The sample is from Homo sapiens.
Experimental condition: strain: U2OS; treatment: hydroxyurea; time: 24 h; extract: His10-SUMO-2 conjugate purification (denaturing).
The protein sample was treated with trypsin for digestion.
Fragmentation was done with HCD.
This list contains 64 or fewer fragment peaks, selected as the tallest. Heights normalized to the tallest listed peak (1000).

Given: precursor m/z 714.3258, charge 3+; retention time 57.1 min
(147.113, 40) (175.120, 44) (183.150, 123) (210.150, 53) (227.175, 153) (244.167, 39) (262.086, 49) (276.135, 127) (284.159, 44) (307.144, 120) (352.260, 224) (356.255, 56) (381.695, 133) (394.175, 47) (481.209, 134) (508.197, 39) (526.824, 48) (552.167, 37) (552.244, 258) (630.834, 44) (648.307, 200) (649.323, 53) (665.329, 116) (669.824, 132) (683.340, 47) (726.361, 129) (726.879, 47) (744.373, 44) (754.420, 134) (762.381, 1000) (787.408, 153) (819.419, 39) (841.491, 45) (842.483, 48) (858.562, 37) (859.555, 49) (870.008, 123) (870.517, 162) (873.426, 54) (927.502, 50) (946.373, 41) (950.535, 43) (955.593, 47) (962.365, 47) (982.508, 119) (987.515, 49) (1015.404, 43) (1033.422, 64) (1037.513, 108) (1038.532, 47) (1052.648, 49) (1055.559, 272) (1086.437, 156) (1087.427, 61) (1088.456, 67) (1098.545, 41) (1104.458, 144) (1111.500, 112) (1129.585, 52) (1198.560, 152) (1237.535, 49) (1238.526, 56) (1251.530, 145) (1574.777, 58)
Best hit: (+43.01)-VTFC(+57.02)SHGNSAFQPIASSC(+57.02)K
Posterior probability: 99%
Elemental formula: C90H137N27O30S2
Intensity explained: 47%
Measured neutral mass: 2139.956 Da
Peak identities:
y7 762.381
y5 552.244
y6-NH3 648.307
b10-H2O 1086.437
b11 1251.530
b10 1104.458
y4 481.209
y7++ 381.695
internal FQ 276.135
y2 307.144
y6 665.329
y9 1037.513
b9 1033.422
b10-NH3 1087.427
y8-NH3 873.426
y3 394.175
y7-H2O 744.373
b9-H2O 1015.404
b8 946.373
y1 147.113